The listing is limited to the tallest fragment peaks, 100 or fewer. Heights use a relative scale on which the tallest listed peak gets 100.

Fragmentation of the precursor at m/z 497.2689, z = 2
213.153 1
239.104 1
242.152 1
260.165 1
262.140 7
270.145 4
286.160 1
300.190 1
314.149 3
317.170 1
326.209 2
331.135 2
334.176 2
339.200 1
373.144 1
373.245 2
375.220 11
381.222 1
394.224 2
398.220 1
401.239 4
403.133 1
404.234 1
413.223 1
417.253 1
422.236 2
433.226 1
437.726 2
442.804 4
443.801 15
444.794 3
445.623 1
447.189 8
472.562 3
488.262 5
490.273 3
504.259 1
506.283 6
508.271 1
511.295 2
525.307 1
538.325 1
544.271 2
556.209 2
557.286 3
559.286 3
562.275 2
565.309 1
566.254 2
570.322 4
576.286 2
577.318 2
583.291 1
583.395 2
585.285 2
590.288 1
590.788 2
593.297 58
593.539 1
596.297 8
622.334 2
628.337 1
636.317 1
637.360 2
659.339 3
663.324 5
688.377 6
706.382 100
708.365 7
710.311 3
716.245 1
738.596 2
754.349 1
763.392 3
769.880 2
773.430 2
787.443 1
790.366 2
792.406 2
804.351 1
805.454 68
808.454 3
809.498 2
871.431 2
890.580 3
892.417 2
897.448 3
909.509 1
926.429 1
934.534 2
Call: STVISMIDK
Certainty: 0.99
Mods: none
Chemical formula: C42H76N10O15S
Calculated monoisotopic mass: 992.5212 Da
Error: +2.0 ppm
Matched intensity: 61%
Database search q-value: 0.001
Precursor neutral mass: 992.523 Da
Cleavage: one end was not made by the enzyme
Order not fixed by the main ion series: S1-T2, S5-M6, D8-K9
Explained peaks:
a3 260.165
y2 262.140
b3-H2O 270.145
internal VIS 300.190
a4 373.245
y3 375.220
y7-H2O++ 394.224
b4 401.239
internal SMID 447.189
y5 593.297
y6-H2O 688.377
y6 706.382
y7-H2O 787.443
y7 805.454

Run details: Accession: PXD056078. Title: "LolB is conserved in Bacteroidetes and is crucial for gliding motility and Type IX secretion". Origin (species): Flavobacterium johnsoniae. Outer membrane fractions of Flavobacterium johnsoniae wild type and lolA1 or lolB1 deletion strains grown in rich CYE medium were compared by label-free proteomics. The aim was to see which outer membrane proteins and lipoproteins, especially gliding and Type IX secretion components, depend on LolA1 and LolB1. The digestion used trypsin. Measured on timsTOF Pro.